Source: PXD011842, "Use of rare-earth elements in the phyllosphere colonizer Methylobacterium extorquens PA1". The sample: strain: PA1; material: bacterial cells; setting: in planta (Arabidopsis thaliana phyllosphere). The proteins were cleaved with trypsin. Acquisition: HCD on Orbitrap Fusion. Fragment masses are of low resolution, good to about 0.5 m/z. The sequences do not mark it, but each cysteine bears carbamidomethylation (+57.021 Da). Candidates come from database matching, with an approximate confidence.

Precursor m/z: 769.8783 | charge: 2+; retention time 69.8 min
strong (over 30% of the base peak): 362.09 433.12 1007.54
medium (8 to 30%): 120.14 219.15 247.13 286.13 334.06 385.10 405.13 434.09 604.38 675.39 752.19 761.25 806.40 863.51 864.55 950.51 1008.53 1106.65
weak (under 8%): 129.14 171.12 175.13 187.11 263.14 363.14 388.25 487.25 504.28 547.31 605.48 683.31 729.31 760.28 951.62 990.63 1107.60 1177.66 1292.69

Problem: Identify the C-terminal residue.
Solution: It is arginine (R).

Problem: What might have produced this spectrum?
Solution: {"VFDAVGSGMAGLQMR": "99%"}

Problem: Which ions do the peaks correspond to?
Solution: 120.14 = immonium F, 175.13 = y1, 219.15 = a2, 247.13 = b2, 362.09 = b3, 363.14 = b3 isotope, 405.13 = a4, 433.12 = b4, 434.09 = b4 isotope, 547.31 = y4, 604.38 = y5, 605.48 = y5 isotope, 675.39 = y6, 806.40 = y7, 863.51 = y8, 864.55 = y8 isotope, 950.51 = y9, 951.62 = y9 isotope, 990.63 = y10-NH3, 1007.54 = y10, 1008.53 = y10 isotope, 1106.65 = y11, 1107.60 = y11 isotope, 1177.66 = y12, 1292.69 = y13

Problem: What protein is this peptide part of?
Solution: Short-chain dehydrogenase (BK022_08710, A0A1S1P7C1), residues 265 to 279 (not unique: other genes encoding it, 2).